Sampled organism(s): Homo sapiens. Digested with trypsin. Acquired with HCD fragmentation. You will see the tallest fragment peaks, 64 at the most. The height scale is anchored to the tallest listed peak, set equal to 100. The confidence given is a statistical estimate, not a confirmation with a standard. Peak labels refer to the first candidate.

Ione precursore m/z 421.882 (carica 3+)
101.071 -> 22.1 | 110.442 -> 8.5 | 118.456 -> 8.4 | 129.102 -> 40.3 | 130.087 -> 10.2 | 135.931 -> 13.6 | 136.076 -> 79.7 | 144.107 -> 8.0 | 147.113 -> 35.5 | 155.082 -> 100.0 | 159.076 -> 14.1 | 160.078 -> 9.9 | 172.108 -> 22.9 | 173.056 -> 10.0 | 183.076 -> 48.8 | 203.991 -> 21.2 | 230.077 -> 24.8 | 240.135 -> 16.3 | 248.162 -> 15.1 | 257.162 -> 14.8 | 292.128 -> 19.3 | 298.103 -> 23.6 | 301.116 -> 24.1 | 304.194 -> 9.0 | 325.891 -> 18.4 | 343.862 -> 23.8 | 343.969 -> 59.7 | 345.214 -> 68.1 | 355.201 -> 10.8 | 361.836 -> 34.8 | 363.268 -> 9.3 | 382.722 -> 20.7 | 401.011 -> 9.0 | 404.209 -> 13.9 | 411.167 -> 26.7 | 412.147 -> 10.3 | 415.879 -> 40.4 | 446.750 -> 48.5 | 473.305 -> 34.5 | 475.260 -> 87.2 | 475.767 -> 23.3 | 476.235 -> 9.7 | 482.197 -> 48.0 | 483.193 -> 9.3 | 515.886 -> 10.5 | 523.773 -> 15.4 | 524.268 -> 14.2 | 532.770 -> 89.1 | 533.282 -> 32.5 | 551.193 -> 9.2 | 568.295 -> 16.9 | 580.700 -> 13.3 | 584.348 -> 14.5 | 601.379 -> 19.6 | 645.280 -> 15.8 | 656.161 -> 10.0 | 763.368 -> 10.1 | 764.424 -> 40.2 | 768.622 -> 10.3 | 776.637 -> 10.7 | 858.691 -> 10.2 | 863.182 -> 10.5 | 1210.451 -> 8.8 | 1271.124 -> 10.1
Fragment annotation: 147.113 is y1 +K, 248.162 is y2 +T, 345.214 is y3 +P, 473.305 is y4 +K, 601.379 is y5 +Q, 764.424 is y6 +Y, 382.722 is y6^2, 446.750 is y8^2 +GA, 475.260 is y9^2 +G, 532.770 is y10^2 +N[Deamidated], 568.295 is y11^2 +A, 129.102 is y1-H2O, 130.087 is y1-NH3, 584.348 is y5-NH3, 523.773 is y10-H2O^2, 524.268 is y10-NH3^2, 183.076 is b2-NH3, 298.103 is b3-NH3, 411.167 is b5-H2O, 412.147 is b5-NH3, 482.197 is b6-H2O, 483.193 is b6-NH3, 101.071 is a1, 172.108 is a2, 415.879 is precursor-H2O^3, 173.056 is internal N[Deamidated]G, 230.077 is internal N[Deamidated]GG, 257.162 is internal QK, 292.128 is internal YQ, 301.116 is internal AN[Deamidated]GG, 136.076 is immonium Y
Proposed peptide: QAN[Deamidated]GGAYQKPTK
Conf.: 0.99
Calculated mass: 1262.6255 Da
Cleavages seen: 10 of 11
Protein match: Syndecan-1 (SDC1, P18827)
Location: 293-304
Protein's organism: Homo sapiens
Neutral mass: 1262.624 Da
Order not shown by the fragments: G5-A6